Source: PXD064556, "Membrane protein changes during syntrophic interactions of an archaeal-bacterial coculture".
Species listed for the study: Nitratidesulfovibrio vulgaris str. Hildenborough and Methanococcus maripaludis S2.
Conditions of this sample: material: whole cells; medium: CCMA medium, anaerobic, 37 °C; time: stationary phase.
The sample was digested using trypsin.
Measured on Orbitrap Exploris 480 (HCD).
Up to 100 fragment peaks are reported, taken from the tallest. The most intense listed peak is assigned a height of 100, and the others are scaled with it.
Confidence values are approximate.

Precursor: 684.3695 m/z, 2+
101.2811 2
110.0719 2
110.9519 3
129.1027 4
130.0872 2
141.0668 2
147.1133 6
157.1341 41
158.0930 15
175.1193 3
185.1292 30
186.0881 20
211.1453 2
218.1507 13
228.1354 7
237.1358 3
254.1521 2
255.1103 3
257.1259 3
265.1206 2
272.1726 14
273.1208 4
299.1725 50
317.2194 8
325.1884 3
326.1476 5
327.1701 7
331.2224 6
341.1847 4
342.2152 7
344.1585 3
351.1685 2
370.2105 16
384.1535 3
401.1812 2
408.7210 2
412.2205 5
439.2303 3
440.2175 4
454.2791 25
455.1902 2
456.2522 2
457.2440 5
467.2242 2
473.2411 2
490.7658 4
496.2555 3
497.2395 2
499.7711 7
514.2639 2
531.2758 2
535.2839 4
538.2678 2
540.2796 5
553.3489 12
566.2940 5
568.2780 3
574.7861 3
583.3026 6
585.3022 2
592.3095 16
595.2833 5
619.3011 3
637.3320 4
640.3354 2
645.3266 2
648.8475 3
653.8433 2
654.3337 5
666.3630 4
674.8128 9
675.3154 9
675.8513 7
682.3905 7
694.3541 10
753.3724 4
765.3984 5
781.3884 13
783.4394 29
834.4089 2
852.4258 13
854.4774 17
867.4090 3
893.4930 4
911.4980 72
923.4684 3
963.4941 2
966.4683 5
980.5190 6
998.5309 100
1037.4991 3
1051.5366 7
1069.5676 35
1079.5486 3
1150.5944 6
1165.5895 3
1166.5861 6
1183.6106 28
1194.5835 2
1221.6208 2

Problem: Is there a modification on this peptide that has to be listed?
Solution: No modifications to list.

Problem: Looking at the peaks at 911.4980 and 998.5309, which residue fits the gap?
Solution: Spacing 87.0329 -> serine (S), residue mass 87.0320.

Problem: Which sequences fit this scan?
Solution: ALNASGATEVHVAK
Estimated probability: 99%

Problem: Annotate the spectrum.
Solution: {"y10": 998.5309, "y9": 911.4980, "b3": 299.1725, "a2": 157.1341, "y11": 1069.5676, "b2": 185.1292, "y7": 783.4394, "y12": 1183.6106, "y4": 454.2791, "internal-NA": 186.0881, "y8": 854.4774, "b4": 370.2105, "y12(2+)": 592.3095, "internal-NA-28": 158.0930, "y2": 218.1507, "y5": 553.3489, "y3": 317.2194, "y10(2+)": 499.7711, "prec-17(2+)": 675.8513, "a4": 342.2152, "y6": 682.3905, "internal-LN": 228.1354, "b12": 1150.5944, "y1": 147.1133, "y12-17": 1166.5861, "y10-18": 980.5190, "y12-18(2+)": 583.3026, "b5": 457.2440, "b5-17": 440.2175, "y11(2+)": 535.2839, "internal-NAS": 273.1208, "y9-18": 893.4930, "y10-18(2+)": 490.7658, "y1-18": 129.1027, "b5-18": 439.2303, "internal-VH": 237.1358, "internal-NAS-18": 255.1103, "b6-18": 496.2555, "b7-17": 568.2780, "y13(2+)": 648.8475, "internal-TEVH": 467.2242, "y13-17(2+)": 640.3354, "b13": 1221.6208, "b6-17": 497.2395, "b7": 585.3022, "b6": 514.2639, "y1-17": 130.0872, "y9(2+)": 456.2522, "immonium H": 110.0719}

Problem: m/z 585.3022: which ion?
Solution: The peak at m/z 585.3022 is the ion b7, which here means the first 7 residues (ALNASGA), charge 1+.

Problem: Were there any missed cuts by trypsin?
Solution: Zero missed sites.

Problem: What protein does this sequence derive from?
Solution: Glycolate oxidase, subunit GlcD (glcD, Q726S9, Nitratidesulfovibrio vulgaris), residues 299 to 312.